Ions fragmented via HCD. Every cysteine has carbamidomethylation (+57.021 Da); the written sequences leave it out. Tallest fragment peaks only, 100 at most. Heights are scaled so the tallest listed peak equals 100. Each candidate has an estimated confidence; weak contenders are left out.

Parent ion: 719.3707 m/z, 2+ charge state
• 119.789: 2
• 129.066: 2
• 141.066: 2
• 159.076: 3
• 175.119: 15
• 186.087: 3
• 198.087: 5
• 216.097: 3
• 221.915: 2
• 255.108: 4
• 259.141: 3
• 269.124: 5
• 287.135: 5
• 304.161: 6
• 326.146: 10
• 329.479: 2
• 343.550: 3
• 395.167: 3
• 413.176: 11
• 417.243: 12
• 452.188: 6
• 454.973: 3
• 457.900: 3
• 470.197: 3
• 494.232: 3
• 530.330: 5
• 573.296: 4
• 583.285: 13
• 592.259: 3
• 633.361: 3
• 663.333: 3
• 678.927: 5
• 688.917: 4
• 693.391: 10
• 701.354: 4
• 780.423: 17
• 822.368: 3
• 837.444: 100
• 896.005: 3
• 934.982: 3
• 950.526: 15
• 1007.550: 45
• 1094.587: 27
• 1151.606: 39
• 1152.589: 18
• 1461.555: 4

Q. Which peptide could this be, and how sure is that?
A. AGGTGSGLGSYLLER (high)

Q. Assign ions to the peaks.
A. b2 at 129.066 | int GT-H2O at 141.066 | int GT at 159.076 | y1 at 175.119 | b3 at 186.087 | int GGT-H2O at 198.087 | int GGT at 216.097 | a4 at 259.141 | b4-H2O at 269.124 | b4 at 287.135 | y2 at 304.161 | b5-H2O at 326.146 | b6-H2O at 413.176 | y3 at 417.243 | b7-H2O at 470.197 | y4 at 530.330 | b8-H2O at 583.285 | y5 at 693.391 | y6 at 780.423 | y7 at 837.444 | y8 at 950.526 | y9 at 1007.550 | y10 at 1094.587 | y11 at 1151.606

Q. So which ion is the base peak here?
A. Identity of m/z 837.444: y7 - the last 7 residues (GSYLLER), charge 1+.

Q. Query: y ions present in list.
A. y1, y2, y3, y4, y5, y6, y7, y8, y9, y10 and y11.

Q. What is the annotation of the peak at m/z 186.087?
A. The peak at m/z 186.087 is b3: the first 3 residues (AGG), charge 1+.

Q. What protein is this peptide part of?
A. Tubulin gamma-2 chain (TUBG2, Q9NRH3), residues 142 to 156; it is shared, with other genes numbering 1.